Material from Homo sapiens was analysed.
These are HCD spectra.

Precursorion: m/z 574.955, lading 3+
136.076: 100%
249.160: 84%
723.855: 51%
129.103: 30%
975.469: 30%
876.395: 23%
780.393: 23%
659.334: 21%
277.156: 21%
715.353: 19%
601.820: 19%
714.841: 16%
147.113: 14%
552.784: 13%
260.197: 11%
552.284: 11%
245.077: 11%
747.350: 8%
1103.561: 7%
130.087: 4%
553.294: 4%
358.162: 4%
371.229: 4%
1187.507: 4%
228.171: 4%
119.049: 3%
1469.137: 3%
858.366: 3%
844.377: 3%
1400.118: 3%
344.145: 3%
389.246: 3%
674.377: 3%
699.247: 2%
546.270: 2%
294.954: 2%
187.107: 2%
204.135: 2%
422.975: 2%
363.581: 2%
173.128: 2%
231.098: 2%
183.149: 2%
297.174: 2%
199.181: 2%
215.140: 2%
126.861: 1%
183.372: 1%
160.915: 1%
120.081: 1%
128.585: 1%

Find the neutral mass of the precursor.
The expression (m/z − 1.00728) × 3 evaluates to 1721.843 Da.

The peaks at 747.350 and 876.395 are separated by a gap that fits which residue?
The distance between the peaks is 129.045, which fits the residue mass of glutamate (E), 129.043.

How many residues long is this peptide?
The peptide has 14 residues.

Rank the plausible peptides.
YLEDVKVENEDEIK, high

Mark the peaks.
{"y1": 147.11, "y2": 260.20, "y3": 389.25, "y6": 747.35, "y7": 876.40, "y8": 975.47, "y9": 1103.56, "y9^2": 552.28, "y10^2": 601.82, "y11^2": 659.33, "y12^2": 723.86, "y13^2": 780.39, "b2": 277.16, "y1-H2O": 129.10, "y1-NH3": 130.09, "y3-H2O": 371.23, "a2": 249.16, "int(VK)": 228.17, "int(ED)": 245.08, "int(EDV)": 344.15, "int(LED)": 358.16, "immonium Y": 136.08, "y9^2+i": 552.78}

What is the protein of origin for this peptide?
LON peptidase N-terminal domain and RING finger protein 1 (LONRF1, Q17RB8), residues 665 to 678.

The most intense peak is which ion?
The signal at m/z 136.076 corresponds to immonium Y, namely the immonium ion of tyrosine.

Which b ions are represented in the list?
b2.

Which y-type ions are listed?
y1, y2, y3, y6, y7, y8, y9, y10, y11, y12 and y13.